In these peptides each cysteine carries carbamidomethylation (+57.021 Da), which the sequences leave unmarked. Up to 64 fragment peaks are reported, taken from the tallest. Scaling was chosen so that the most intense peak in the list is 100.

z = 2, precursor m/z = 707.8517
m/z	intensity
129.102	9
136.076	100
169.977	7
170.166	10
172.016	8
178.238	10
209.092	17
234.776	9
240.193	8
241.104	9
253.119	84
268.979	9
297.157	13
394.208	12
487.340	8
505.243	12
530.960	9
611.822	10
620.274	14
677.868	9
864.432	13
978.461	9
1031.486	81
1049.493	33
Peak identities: y2+ at 253.119, b4+ at 394.208, b8+ at 864.432, b9+ at 978.461, b10+ at 1049.493, b2-NH3+ at 209.092, b5-NH3+ at 505.243, b6-NH3+ at 620.274, b10-H2O+ at 1031.486, internal-PAQ at 297.157, imm. Y at 136.076
Likeliest peptide: QPPAQDLNNAIYA
Certainty: probable, 90%
Calculated monoisotopic mass: 1413.6888 Da; Share of listed intensity explained: 77%; Backbone bonds with an ion: 5 of 12; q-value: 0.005; Protein: Protein lingerer-like (LOC113503108, A0A7E5WKS7); Termini: one end was not made by the enzyme

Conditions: Organisms in this study: Spodoptera frugiperda and Trichoplusia ni. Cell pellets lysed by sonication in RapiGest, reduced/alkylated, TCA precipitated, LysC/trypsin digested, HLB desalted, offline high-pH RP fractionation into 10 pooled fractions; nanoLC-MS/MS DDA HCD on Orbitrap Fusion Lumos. Protease for the digest: trypsin. These are deconvoluted peaks, so an ion of higher charge, the precursor included, can appear at its 1+ m/z.